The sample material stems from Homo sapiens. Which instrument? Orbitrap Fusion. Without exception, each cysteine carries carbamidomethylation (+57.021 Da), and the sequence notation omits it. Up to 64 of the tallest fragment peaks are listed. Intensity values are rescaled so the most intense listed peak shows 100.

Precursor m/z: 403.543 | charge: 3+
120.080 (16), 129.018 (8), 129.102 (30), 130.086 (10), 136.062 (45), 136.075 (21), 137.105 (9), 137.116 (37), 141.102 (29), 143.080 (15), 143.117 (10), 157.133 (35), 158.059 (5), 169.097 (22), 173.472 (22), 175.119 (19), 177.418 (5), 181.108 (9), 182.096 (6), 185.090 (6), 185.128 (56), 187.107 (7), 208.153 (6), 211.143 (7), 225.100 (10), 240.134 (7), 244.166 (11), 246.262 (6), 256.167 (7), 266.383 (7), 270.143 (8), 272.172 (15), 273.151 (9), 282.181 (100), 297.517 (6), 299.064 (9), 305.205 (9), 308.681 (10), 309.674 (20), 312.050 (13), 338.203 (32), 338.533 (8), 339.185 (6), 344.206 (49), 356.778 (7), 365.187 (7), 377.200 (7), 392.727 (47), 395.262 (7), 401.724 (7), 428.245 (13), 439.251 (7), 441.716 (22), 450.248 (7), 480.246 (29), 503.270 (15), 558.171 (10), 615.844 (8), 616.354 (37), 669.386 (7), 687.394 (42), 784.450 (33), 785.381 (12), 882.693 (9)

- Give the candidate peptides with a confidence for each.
    AALAPAK[Label:13C(6)15N(2)]ES[Phospho]PR[Label:13C(6)15N(4)] | near certain

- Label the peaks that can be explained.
  185.128 y_1 | 282.181 y_2 | 785.381 y_6 | 441.716 y_7++ | 143.080 b_2 | 256.167 b_3 | 480.246 y_4-H3PO4 | 616.354 y_5-H3PO4 | 308.681 y_5-H3PO4++ | 687.394 y_6-H3PO4 | 344.206 y_6-H3PO4++ | 784.450 y_7-H3PO4 | 392.727 y_7-H3PO4++ | 428.245 y_8-H3PO4++ | 141.102 internal AP-CO | 169.097 internal AP | 208.153 internal AK[Label:13C(6)15N(2)] | 240.134 internal APA | 305.205 internal PAK[Label:13C(6)15N(2)]

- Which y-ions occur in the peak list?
  y1, y2, y6 and y7.

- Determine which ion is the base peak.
  The ion y_2 accounts for m/z 282.181: the last 2 residues (PR), charge 1+.

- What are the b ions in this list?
  b2 and b3.

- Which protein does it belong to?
  Treacle protein (TCOF1, Q13428), residues 898 to 908.